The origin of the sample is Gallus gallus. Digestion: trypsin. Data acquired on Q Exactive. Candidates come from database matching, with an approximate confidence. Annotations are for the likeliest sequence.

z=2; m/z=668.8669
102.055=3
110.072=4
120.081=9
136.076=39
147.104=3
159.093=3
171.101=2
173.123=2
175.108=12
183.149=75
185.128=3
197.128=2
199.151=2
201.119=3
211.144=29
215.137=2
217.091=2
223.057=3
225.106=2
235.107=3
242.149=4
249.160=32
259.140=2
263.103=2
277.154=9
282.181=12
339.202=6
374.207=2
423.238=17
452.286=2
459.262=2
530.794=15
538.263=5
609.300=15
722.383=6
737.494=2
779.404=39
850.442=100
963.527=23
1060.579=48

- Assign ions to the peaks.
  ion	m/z
y8	850.442
LP-CO internal	183.149
y10	1060.579
imm. Y	136.076
y7	779.404
a2	249.160
LP internal	211.144
y9	963.527
y3	423.238
y10²⁺	530.794
y5	609.300
PIA internal	282.181
b2	277.154
imm. F	120.081
y6	722.383
PIAG internal	339.202
y4	538.263
IAG internal	242.149
IA internal	185.128
DF-CO internal	235.107
b3	374.207
PIAGL internal	452.286
DF internal	263.103

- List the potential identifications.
  YLPIAGLADFTR (confident, 99%)

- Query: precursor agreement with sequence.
  Calculated m/z: 668.8666; error: +0.4 ppm.